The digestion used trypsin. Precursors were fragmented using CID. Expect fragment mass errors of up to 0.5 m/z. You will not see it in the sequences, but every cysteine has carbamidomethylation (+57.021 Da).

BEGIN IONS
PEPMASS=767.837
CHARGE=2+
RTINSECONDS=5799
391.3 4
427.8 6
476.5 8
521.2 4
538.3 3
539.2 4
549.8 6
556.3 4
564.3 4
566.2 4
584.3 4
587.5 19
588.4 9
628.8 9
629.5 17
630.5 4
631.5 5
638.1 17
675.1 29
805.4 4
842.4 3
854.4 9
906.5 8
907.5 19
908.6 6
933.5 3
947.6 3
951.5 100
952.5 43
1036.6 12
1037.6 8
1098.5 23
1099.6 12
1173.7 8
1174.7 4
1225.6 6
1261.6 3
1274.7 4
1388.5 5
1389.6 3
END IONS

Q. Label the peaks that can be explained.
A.
588.4	y4
854.4	y6
427.8	y6 2+
951.5	y7
476.5	y7 2+
1098.5	y8
549.8	y8 2+
1261.6	y9
631.5	y9 2+
675.1	y10 2+
584.3	b5
947.6	b8
1225.6	b10
1388.5	b11
933.5	y7-H2O
566.2	b5-H2O
556.3	a5
952.5	y7 iso1
1099.6	y8 iso1
1389.6	b11 iso1

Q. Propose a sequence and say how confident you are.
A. GESYFPHEFMYK
Probability: 99%

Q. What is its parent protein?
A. Deoxyhypusine synthase (AZI86_15660, A0A150WHQ8, Bdellovibrio bacteriovorus), residues 140 to 151 (other genes whose proteins hold it: 2).

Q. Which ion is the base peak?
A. The peak at m/z 951.5 is assigned to y7, which represents the last 7 residues (PHEFMYK), charge 1+.

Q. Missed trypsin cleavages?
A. None present.

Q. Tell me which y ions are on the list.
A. y4, y6, y7, y8, y9 and y10.